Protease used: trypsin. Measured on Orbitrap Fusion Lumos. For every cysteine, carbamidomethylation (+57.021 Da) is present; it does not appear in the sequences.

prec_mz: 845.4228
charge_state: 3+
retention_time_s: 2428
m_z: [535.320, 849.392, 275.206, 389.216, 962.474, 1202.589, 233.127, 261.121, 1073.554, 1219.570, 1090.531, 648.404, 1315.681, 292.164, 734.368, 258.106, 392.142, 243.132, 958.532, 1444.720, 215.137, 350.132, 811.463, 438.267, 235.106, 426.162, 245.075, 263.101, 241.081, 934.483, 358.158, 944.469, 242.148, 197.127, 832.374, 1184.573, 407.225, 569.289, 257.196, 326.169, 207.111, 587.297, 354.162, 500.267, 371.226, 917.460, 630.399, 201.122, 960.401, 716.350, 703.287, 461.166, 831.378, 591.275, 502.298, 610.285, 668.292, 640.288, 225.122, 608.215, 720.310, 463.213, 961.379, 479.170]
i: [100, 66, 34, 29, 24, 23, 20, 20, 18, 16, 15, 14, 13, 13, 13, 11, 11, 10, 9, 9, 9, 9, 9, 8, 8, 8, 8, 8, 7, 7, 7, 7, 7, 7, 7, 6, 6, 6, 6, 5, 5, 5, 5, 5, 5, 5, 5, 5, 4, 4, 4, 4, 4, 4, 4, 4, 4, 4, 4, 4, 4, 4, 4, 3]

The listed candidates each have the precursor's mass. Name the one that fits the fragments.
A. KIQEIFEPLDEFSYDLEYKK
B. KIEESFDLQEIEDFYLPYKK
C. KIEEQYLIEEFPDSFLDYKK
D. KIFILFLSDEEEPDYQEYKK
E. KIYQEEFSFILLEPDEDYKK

KIEESFDLQEIEDFYLPYKK, labeled B. Matched b and y ions by option: 2 for A, 19 for B, 5 for C, 2 for D and 2 for E.

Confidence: confident, 99%
Assignments: 207.111: int. SF-CO, 215.137: int. IE-CO, 225.122: int. IE-H2O, 233.127: int. PY-CO, 235.106: int. SF, 242.148: int. LQ, 243.132: int. IE, 245.075: int. ED, 257.196: y2-H2O, 258.106: int. QE, 261.121: int. PY, 263.101: int. FD, 275.206: y2, 292.164: int. YK, 350.132: int. SFD, 358.158: int. IED, 371.226: b3, 389.216: int. PYK, 392.142: int. EDF, 426.162: int. DFY, 438.267: y3, 463.213: int. SFDL, 479.170: int. ESFD, 500.267: b4, 502.298: int. LPYK, 535.320: y4, 569.289: b5-H2O, 587.297: b5, 610.285: b10++, 648.404: y5, 716.350: b6-H2O, 734.368: b6, 811.463: y6, 831.378: b7-H2O, 832.374: b7-NH3, 849.392: b7, 934.483: a8, 944.469: b8-H2O, 958.532: y7, 962.474: b8, 1073.554: y8, 1090.531: b9, 1202.589: y9, 1219.570: b10, 1315.681: y10, 1444.720: y11